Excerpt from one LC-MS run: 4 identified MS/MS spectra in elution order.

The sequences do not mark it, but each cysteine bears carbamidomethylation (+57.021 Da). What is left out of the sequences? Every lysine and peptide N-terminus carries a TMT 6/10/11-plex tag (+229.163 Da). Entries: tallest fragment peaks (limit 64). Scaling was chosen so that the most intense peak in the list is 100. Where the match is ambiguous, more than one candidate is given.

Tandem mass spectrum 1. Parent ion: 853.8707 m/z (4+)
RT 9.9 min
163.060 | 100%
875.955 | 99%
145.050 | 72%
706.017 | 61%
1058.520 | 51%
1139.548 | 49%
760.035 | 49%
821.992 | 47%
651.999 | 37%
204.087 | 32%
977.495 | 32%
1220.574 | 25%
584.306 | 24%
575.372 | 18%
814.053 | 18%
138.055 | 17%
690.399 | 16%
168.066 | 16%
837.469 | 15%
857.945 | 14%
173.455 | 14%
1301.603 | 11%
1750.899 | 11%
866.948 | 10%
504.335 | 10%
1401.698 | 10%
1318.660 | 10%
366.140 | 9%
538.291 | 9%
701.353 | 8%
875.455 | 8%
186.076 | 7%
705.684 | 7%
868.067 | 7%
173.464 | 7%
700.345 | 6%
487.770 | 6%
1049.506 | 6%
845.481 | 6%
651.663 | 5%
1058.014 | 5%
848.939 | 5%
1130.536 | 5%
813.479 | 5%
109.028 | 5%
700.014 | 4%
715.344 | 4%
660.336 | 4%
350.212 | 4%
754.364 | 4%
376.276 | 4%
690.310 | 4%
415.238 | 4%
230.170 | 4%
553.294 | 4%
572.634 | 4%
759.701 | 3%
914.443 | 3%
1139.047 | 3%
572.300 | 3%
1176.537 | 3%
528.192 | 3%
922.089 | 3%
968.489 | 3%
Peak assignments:
- HexNAc fragment oxonium, 138.055
- HexNAc-2H2O oxonium, 168.066
- HexNAc-H2O oxonium, 186.076
- HexNAc oxonium, 204.087
- tag ion, 230.170
- HexHexNAc oxonium, 366.140
- y1, 376.276
- y7++, 487.770
- y3, 504.335
- Hex2HexNAc oxonium, 528.192
- y8++, 538.291
- y4, 575.372
- Y1+++, 584.306
- Y2+++, 651.999
- y5, 690.399
- Y3+++, 706.017
- Y4+++, 760.035
- Y5+++, 814.053
- y6, 837.469
- Y1++, 875.955
- Y2++, 977.495
- Y3++, 1058.520
- Y4++, 1139.548
- Y5++, 1220.574
- Y1, 1750.899
Potential peptides:
1) N[Glycan:HexNAc2Hex9]ETHFDAGAK | 90%
Mass error: +1.5 ppm
Backbone bonds with an ion: 7 of 9
Source protein: Angiotensin-converting enzyme (ACE, P12821)
Protein's organism: Homo sapiens

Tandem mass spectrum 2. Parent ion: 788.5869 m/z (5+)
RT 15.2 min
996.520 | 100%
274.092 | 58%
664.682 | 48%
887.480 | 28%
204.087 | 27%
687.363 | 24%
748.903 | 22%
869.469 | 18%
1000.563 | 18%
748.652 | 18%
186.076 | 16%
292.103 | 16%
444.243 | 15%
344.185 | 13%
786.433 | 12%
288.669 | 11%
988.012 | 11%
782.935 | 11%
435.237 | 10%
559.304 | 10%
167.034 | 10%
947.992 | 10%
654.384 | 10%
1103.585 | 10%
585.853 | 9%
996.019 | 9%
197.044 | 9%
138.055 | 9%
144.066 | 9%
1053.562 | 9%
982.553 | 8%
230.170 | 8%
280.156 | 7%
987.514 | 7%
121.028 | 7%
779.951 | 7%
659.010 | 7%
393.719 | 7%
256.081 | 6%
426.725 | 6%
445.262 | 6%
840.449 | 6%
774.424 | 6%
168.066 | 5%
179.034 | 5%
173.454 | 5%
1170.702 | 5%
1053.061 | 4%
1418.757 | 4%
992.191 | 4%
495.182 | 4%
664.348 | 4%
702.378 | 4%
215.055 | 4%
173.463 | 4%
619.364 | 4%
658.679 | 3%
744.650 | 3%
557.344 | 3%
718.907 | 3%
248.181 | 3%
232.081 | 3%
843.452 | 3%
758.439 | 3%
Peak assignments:
- HexNAc fragment oxonium, 138.055
- HexNAc fragment oxonium, 144.066
- HexNAc-2H2O oxonium, 168.066
- HexNAc-H2O oxonium, 186.076
- HexNAc oxonium, 204.087
- tag ion, 230.170
- NeuAc-H2O oxonium, 274.092
- NeuAc oxonium, 292.103
- b2, 445.262
- y5++, 557.344
- b3, 559.304
- y6++, 585.853
- y3, 619.364
- y7++, 654.384
- y13+++, 664.682
- b4, 687.363
- y14+++, 702.378
- y8++, 718.907
- Y0++++, 748.652
- Y0++++ iso1, 748.903
- a5, 758.439
- y9-NH3++, 774.424
- y9++, 782.935
- b5, 786.433
- y10++, 840.449
- b6-H2O, 869.469
- b6, 887.480
- y12++, 947.992
- b7-H2O, 982.553
- y13-H2O++, 987.514
- y13-NH3++, 988.012
- y13++, 996.520
- b7, 1000.563
- y14++, 1053.061
- y14++ iso1, 1053.562
- y15++, 1103.585
- y6, 1170.702
Potential peptides:
1) SQNQVTIPSQDQEHGHKENK with O-linked sugar of composition HexNAc1Hex1NeuAc2 (+947.323 Da) (unlocalised) | 90%

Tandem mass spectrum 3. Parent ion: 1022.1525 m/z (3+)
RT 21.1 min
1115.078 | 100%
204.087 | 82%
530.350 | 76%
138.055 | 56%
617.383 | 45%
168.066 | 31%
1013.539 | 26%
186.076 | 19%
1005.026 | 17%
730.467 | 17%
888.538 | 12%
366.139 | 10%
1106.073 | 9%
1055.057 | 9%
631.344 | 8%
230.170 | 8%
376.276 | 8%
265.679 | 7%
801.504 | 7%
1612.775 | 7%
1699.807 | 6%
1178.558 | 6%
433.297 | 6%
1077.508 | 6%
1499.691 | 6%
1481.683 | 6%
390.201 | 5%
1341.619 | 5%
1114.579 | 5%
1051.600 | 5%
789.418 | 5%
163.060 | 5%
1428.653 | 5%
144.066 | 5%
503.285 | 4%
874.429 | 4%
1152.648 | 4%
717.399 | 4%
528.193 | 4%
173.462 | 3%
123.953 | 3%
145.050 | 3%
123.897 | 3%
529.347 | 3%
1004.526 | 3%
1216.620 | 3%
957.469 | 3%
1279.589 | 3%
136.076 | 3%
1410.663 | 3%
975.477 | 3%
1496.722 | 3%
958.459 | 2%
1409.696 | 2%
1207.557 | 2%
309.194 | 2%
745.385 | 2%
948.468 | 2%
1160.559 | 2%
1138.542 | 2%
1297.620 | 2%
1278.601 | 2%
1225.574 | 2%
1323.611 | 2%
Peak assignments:
- imm. Y, 136.076
- HexNAc fragment oxonium, 138.055
- HexNAc fragment oxonium, 144.066
- HexNAc-2H2O oxonium, 168.066
- HexNAc-H2O oxonium, 186.076
- HexNAc oxonium, 204.087
- tag ion, 230.170
- y3++, 265.679
- y4++, 309.194
- HexHexNAc oxonium, 366.139
- y1, 376.276
- b1, 390.201
- y2, 433.297
- b2, 503.285
- Hex2HexNAc oxonium, 528.193
- y3, 530.350
- y4, 617.383
- b3, 631.344
- y5, 730.467
- b4, 745.385
- y6, 801.504
- b5, 874.429
- y7, 888.538
- b6-H2O, 957.469
- b6-NH3, 958.459
- b6, 975.477
- Y0++, 1013.539
- y8, 1051.600
- Y1++, 1115.078
- b7, 1138.542
- y9, 1152.648
- b8-H2O, 1207.557
- Y2++, 1216.620
- b8, 1225.574
- b9-H2O, 1278.601
- b9-NH3, 1279.589
- b10, 1409.696
- b11, 1496.722
Potential peptides:
1) CLQN[Glycan:HexNAc2Hex3Fuc1]ETYSALSPGK | 90%
Mass error: -0.0 ppm
Backbone bonds with an ion: 13 of 13
Source protein: Acrosin-binding protein (ACRBP, Q8NEB7)
Protein's organism: Homo sapiens

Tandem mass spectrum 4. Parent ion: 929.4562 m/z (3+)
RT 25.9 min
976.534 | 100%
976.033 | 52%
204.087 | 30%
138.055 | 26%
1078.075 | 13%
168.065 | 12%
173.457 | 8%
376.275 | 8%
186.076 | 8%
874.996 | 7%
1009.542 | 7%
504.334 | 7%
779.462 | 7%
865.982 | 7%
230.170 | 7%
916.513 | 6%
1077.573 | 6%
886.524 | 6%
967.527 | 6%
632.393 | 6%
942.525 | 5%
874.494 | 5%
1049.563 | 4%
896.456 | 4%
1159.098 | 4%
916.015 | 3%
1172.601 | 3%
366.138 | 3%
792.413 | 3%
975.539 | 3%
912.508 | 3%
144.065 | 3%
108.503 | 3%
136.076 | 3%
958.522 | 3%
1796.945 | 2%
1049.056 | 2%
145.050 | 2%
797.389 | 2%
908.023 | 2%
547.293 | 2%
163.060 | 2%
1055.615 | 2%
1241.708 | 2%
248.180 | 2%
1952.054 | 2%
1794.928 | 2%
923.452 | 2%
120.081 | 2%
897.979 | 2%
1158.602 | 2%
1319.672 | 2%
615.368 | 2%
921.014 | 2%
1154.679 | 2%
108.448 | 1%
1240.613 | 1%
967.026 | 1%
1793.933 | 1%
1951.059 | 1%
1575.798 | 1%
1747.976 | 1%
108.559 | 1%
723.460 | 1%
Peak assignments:
- imm. F, 120.081
- imm. Y, 136.076
- HexNAc fragment oxonium, 138.055
- HexNAc fragment oxonium, 144.065
- HexNAc-2H2O oxonium, 168.065
- HexNAc-H2O oxonium, 186.076
- HexNAc oxonium, 204.087
- tag ion, 230.170
- HexHexNAc oxonium, 366.138
- y1, 376.275
- y2, 504.334
- y3-NH3, 615.368
- y3, 632.393
- y4, 779.462
- Y0++, 874.494
- Y0++ iso1, 874.996
- y5, 942.525
- Y1++, 976.033
- Y1++ iso1, 976.534
- Y1+Fuc++, 1049.056
- Y1+Fuc++ iso1, 1049.563
- y6, 1055.615
- Y2++, 1077.573
- Y2++ iso1, 1078.075
- y7, 1154.679
- Y3++, 1158.602
- Y3++ iso1, 1159.098
- y8, 1241.708
- Y0, 1747.976
- Y1, 1951.059
- Y1 iso1, 1952.054
Potential peptides:
1) N[Glycan:HexNAc2Hex3Fuc1]YSVLYFQQK | 90%
Mass error: +0.2 ppm
Backbone bonds with an ion: 8 of 9
Source protein: Lysosomal Pro-X carboxypeptidase (PRCP, P42785)
Protein's organism: Homo sapiens

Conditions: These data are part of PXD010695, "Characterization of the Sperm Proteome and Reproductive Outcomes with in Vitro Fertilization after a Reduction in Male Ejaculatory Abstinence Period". The biological material was derived from Homo sapiens. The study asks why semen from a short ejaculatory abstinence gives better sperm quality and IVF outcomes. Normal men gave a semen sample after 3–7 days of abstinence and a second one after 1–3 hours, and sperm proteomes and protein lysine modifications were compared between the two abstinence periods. Experimental condition: material: sperm from semen; clinical group: normal. For digestion, trypsin was used. Spectra were acquired by HCD fragmentation; the instrument was Orbitrap Fusion.